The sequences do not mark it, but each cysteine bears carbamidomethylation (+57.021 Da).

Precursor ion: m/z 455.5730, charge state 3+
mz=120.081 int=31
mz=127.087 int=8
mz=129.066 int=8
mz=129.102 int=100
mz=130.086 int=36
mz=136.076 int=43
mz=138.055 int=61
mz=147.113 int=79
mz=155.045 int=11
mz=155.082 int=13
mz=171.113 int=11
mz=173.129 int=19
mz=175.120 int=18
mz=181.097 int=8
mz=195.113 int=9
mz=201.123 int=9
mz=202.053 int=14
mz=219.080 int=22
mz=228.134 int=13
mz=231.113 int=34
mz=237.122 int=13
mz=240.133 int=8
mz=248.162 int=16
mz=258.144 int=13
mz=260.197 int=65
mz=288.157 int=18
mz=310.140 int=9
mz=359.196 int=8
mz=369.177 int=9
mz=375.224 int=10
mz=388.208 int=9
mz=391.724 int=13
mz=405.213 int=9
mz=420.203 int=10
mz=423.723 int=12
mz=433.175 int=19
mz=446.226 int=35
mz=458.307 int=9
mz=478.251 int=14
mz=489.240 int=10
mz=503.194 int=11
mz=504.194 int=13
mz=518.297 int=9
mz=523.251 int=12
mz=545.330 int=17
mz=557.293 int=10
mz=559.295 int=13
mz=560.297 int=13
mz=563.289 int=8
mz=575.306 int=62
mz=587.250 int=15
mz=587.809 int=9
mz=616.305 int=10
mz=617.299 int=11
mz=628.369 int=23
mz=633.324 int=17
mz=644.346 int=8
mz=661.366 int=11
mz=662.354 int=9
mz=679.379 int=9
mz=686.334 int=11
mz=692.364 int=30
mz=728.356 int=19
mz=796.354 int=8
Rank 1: KFEIGSQPTETK (confidence 0.99)
PTMs: none | Molecular formula: C60H97N15O21 | Calculated mass: 1363.6983 Da | Backbone bonds with an ion: 7 of 11 | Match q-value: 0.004 | Stretches of unproven order: K1-E3, G5-S6, T9-E10
Fragment matches: imm F (120.081), y1-H2O (129.102), y1-NH3 (130.086), y1 (147.113), y4-NH3²⁺ (231.113), IGS-H2O internal (240.133), y2 (248.162), IGS internal (258.144), y5²⁺ (288.157), y3-H2O (359.196), b3 (405.213), y4 (478.251), b4 (518.297), y5-H2O (557.293), y5 (575.306), b6-H2O (644.346), b6 (662.354), y6-NH3 (686.334)

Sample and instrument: The proteins underwent trypsin digestion. The instrument was Orbitrap Exploris 480, and the fragmentation method was HCD.